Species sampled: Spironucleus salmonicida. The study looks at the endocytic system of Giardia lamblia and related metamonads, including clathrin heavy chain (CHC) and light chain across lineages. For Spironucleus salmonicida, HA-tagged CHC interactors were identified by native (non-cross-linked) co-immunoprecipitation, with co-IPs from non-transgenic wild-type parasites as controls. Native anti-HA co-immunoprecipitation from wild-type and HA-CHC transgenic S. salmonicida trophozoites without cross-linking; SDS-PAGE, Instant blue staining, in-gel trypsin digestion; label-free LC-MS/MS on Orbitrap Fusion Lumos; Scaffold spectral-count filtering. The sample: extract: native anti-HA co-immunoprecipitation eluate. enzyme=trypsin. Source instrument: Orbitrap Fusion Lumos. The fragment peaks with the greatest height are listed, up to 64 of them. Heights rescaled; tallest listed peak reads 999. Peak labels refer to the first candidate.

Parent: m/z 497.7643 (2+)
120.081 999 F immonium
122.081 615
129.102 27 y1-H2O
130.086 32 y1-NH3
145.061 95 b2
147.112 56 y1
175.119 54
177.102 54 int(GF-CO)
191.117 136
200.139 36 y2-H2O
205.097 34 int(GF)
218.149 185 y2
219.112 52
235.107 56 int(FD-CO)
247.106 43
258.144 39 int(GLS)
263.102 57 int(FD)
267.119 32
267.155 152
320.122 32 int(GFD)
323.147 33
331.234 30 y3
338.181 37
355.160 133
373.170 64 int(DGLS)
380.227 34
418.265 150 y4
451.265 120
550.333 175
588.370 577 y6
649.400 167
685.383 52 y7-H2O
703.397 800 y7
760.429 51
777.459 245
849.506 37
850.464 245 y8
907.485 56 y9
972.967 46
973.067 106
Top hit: SGFDGLSIAK
Probability correct: 0.99
Modified residues: none; Elemental formula: C44H71N11O15; Precursor mass error: +0.9 ppm; Intensity explained: 62%; Bond coverage: 8 of 9; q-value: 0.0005; Measured neutral mass: 993.514 Da; Order taken from the database: G5-L6